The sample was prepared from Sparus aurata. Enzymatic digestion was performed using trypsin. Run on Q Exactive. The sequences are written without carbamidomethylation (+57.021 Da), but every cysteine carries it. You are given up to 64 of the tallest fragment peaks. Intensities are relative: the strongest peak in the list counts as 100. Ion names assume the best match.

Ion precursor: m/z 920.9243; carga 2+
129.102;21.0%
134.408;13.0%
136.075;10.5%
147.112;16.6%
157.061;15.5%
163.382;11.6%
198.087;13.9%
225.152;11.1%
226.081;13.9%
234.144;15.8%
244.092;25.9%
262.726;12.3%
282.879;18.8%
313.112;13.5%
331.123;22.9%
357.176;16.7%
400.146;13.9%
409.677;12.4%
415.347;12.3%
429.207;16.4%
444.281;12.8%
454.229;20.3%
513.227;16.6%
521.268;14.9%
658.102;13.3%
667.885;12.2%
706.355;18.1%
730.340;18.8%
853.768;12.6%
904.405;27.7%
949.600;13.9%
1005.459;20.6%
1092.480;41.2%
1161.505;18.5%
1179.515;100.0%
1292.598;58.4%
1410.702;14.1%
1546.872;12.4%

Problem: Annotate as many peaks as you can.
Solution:
- 147.112: y1 +K
- 234.144: y2 +S
- 454.229: y4 +GY
- 730.340: y6 +FE
- 904.405: y8 +SS
- 1005.459: y9 +T
- 1092.480: y10 +S
- 1179.515: y11 +S
- 1292.598: y12 +L
- 129.102: y1-H2O
- 1161.505: y11-H2O
- 157.061: b2-H2O
- 244.092: b3-H2O
- 331.123: b4-H2O
- 136.075: immonium Y

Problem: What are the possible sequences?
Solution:
1) SSSSSLLSSTSSFEGYSK: confident, 99%

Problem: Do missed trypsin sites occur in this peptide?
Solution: Missed sites: 0.